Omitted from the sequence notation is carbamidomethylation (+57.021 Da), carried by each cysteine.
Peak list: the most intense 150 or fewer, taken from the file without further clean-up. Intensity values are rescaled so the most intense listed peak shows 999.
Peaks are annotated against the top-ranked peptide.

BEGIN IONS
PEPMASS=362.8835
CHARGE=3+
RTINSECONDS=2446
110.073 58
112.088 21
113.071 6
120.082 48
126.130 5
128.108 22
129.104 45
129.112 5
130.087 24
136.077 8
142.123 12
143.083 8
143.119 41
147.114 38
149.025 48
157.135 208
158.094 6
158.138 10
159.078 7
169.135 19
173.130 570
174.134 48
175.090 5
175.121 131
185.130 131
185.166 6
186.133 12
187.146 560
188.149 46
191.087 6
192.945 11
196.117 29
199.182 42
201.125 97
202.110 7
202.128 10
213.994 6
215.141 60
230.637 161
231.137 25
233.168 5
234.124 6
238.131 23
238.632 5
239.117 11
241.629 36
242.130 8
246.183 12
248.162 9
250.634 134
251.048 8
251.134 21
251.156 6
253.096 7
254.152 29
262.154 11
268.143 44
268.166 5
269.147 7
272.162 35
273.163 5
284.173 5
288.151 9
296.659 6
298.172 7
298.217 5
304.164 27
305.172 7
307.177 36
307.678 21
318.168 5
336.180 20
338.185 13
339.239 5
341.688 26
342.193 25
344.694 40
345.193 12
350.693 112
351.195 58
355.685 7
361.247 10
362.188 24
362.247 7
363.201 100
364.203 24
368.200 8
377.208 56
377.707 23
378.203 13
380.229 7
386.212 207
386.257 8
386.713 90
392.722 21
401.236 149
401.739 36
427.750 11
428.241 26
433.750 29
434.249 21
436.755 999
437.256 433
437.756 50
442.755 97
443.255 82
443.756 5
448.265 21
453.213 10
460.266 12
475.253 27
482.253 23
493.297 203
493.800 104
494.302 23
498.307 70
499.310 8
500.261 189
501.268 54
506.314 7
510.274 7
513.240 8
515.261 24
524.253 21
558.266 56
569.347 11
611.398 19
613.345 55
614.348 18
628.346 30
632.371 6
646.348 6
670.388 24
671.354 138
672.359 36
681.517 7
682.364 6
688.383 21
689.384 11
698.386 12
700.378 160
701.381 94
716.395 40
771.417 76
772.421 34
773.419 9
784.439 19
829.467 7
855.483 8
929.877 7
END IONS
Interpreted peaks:
| m/z | ion |
|---|---|
| 175.12 | y1 |
| 304.16 | y2 |
| 460.27 | y3 |
| 230.64 | y3++ |
| 288.15 | y4++ |
| 688.38 | y5 |
| 344.69 | y5++ |
| 401.24 | y6++ |
| 436.76 | y7++ |
| 493.30 | y8++ |
| 215.14 | b2 |
| 158.09 | y1-NH3 |
| 558.27 | y4-NH3 |
| 671.35 | y5-NH3 |
| 336.18 | y5-NH3++ |
| 784.44 | y6-NH3 |
| 392.72 | y6-NH3++ |
| 855.48 | y7-NH3 |
| 427.75 | y7-H2O++ |
| 428.24 | y7-NH3++ |
| 268.17 | b3-H2O |
| 187.15 | a2 |
| 157.14 | internal LA-CO |
| 185.13 | internal LA |
| 298.22 | internal LAL |
| 498.31 | internal LLDR |
| 112.09 | imm(R-NH3) |
| 158.14 | internal LA-CO 13C |
| 186.13 | internal LA 13C |
| 188.15 | a2 13C |
| 231.14 | y3++ 13C |
| 345.19 | y5++ 13C |
| 401.74 | y6++ 13C |
| 437.26 | y7++ 13C |
| 437.76 | y7++ 13C2 |
| 493.80 | y8++ 13C |
| 494.30 | y8++ 13C2 |
| 499.31 | internal LLDR 13C |
| 672.36 | y5-NH3 13C |
| 689.38 | y5 13C |
Candidate: TLALLDRER (confidence 0.99)
Formula: C46H83N15O15
Calculated monoisotopic mass: 1085.6193 Da
Share of listed intensity explained: 51%
Backbone bonds with an ion: 8 of 8
From protein: Protocadherin Fat 3 (FAT3, Q8TDW7)
Position in protein: 3087-3095
Organism: Homo sapiens
Order not fixed by the main ion series: none

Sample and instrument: The sample comes from Homo sapiens. Protease: trypsin. Acquired with HCD fragmentation.